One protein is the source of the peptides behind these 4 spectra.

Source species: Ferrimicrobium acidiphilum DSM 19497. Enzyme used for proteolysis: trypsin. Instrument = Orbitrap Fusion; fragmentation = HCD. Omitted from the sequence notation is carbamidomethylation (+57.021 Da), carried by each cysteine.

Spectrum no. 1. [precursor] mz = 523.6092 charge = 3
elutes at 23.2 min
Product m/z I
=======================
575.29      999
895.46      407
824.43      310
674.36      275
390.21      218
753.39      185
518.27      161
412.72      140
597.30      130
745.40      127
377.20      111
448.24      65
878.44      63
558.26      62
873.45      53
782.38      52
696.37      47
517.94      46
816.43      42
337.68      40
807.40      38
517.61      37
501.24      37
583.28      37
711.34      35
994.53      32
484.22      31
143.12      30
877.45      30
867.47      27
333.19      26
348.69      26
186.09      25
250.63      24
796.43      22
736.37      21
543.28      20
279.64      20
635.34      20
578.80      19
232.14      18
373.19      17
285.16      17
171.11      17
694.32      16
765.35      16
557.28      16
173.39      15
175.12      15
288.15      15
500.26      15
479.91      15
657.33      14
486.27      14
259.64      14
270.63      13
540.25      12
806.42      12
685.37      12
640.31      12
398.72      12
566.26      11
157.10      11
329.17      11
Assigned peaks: {"143.12": "internal-AV-CO", "157.10": "internal-VG", "171.11": "internal-AV", "175.12": "y1", "186.09": "internal-GQ", "232.14": "y2", "250.63": "y5-H2O++", "259.64": "y5++", "279.64": "y6-NH3++", "285.16": "internal-GQV", "288.15": "y6++", "329.17": "y7-NH3++", "333.19": "y3", "337.68": "y7++", "390.21": "y4", "484.22": "internal-PNSGQ", "500.26": "y5-H2O", "501.24": "y5-NH3", "517.61": "precursor-H2O+++", "517.94": "precursor-H2O+++ M+1", "518.27": "y5", "557.28": "y6-H2O", "558.26": "y6-NH3", "575.29": "y6", "583.28": "internal-PNSGQV", "597.30": "b6", "657.33": "y7-NH3", "674.36": "y7", "696.37": "b7", "736.37": "b8-NH3", "745.40": "y8", "753.39": "b8", "796.43": "a9", "806.42": "b9-H2O", "807.40": "b9-NH3", "816.43": "y9", "824.43": "b9", "867.47": "a10", "873.45": "y10", "877.45": "b10-H2O", "878.44": "b10-NH3", "895.46": "b10", "994.53": "b11"}
Shortlist:
* IPNSGQVGAAVGQGTGR (98%)

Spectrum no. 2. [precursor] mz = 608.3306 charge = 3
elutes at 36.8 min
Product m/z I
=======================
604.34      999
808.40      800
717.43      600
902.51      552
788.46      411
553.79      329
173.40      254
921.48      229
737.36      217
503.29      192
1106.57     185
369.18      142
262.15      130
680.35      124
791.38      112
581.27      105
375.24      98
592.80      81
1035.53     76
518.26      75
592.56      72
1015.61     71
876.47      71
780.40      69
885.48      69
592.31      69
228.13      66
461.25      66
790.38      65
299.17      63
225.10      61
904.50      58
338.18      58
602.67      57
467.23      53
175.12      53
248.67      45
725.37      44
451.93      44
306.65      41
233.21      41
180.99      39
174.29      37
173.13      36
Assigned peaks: {"175.12": "y1", "225.10": "b2", "228.13": "internal-LN", "262.15": "y2", "299.17": "internal-ALN", "338.18": "b3", "369.18": "b7++", "375.24": "y3", "461.25": "b9++", "467.23": "b4", "503.29": "y4", "518.26": "b10++", "553.79": "b11++", "581.27": "b5", "604.34": "y5", "680.35": "b6", "717.43": "y6", "737.36": "b7", "780.40": "a8", "788.46": "y7", "790.38": "b8-H2O", "791.38": "b8-NH3", "808.40": "b8", "885.48": "y8-NH3", "902.51": "y8", "921.48": "b9", "1035.53": "b10", "1106.57": "b11"}
Shortlist:
* SHLENVGALNALTQLSR (99%)

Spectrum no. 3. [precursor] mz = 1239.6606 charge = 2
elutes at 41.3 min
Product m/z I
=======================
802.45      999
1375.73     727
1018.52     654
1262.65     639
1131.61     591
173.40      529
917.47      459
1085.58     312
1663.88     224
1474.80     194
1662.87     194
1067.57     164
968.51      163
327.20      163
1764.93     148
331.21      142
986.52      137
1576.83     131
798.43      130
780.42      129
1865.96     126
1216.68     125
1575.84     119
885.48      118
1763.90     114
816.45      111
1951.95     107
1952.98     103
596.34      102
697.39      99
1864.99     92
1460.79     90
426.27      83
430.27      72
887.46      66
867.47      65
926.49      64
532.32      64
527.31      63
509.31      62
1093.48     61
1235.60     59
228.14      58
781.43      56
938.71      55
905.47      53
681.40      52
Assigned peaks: {"228.14": "internal-VQ", "327.20": "b3", "331.21": "y3", "426.27": "b4", "430.27": "y4", "509.31": "b5-H2O", "527.31": "b5", "596.34": "b6-H2O", "697.39": "b7-H2O", "798.43": "b8-H2O", "802.45": "y8", "816.45": "b8", "885.48": "b9-H2O", "917.47": "y9", "986.52": "b10-H2O", "1018.52": "y10", "1067.57": "y21-H2O++", "1085.58": "b11-H2O", "1131.61": "y11", "1216.68": "b12", "1262.65": "y12", "1375.73": "y13", "1460.79": "b14", "1474.80": "y14", "1575.84": "y15", "1662.87": "y16", "1663.88": "y16 M+1", "1763.90": "y17", "1864.99": "y18"}
Shortlist:
* VVQVTSTTSTVLMLTDPSSTVGVR (99%)

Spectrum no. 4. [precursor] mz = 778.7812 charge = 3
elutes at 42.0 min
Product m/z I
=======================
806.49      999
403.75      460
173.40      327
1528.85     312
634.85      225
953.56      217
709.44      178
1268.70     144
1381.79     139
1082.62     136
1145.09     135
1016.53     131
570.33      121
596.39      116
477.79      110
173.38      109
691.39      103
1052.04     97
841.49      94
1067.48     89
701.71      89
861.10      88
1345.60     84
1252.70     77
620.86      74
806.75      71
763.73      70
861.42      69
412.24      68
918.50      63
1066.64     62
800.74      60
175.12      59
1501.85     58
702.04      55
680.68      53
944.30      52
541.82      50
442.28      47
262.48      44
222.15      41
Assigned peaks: {"175.12": "y1", "403.75": "y8++", "412.24": "b9-H2O++", "442.28": "y4", "477.79": "b10++", "541.82": "b11++", "570.33": "b12++", "596.39": "b6", "634.85": "b13++", "691.39": "b14++", "709.44": "y7", "806.49": "y8", "841.49": "b9", "953.56": "y9", "1066.64": "y10", "1082.62": "b11", "1252.70": "y12", "1268.70": "b13", "1381.79": "b14", "1528.85": "b15"}
Shortlist:
* RGAVLVTSGLQGELFPPGLPVAR (99%)

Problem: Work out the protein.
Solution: Cell shape-determining protein MreC (mreC, A0A0D8FXX3).

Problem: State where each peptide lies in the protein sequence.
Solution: SHLENVGALNALTQLSR (89-105), VVQVTSTTSTVLMLTDPSSTVGVR (160-183), IPNSGQVGAAVGQGTGR (184-200), RGAVLVTSGLQGELFPPGLPVAR (215-237).

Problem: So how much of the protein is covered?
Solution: 29% of the sequence (81 out of 277 residues).